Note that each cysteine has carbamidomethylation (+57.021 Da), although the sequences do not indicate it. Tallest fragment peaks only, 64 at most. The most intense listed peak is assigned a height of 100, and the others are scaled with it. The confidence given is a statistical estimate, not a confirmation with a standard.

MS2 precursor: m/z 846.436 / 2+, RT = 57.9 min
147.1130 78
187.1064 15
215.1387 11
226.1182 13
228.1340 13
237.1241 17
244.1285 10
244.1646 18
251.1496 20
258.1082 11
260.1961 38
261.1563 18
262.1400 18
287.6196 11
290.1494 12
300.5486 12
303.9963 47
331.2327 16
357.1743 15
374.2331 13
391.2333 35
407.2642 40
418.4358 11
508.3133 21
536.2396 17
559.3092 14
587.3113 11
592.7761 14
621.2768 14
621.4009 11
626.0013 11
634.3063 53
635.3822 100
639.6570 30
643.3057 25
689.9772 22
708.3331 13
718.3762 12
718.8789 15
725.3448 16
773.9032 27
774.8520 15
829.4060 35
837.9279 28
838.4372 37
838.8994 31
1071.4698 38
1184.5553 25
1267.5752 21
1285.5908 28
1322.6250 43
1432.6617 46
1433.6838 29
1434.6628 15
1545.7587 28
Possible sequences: {"AGEAAAERDAEITFIK": "90%"}
Elemental formula: C73H118N20O26
Calculated monoisotopic mass: 1690.8526 Da
Bond coverage: 6 of 15
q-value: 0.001
Measured neutral mass: 1690.857 Da
Order not shown by the fragments: A1-E3, A4-E11
Fragment annotation: 147.1130: y1, 260.1961: y2, 407.2642: y3, 508.3133: y4, 621.4009: y5, 258.1082: b3, 1071.4698: b11, 536.2396: b11^2, 1184.5553: b12, 592.7761: b12^2, 1285.5908: b13, 643.3057: b13^2, 1432.6617: b14, 1545.7587: b15, 1267.5752: b13-H2O, 634.3063: b13-H2O^2, 708.3331: b14-NH3^2, 837.9279: precursor-NH3^2, 215.1387: internal IT, 838.4372: precursor-NH3^2 iso1

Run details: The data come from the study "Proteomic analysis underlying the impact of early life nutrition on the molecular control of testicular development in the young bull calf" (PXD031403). In terms of species, the sample is from Bos taurus. Conditions of this sample: material: testes parenchyma. Proteins were proteolysed with trypsin. The instrument in this experiment was Q Exactive; ions were fragmented by HCD.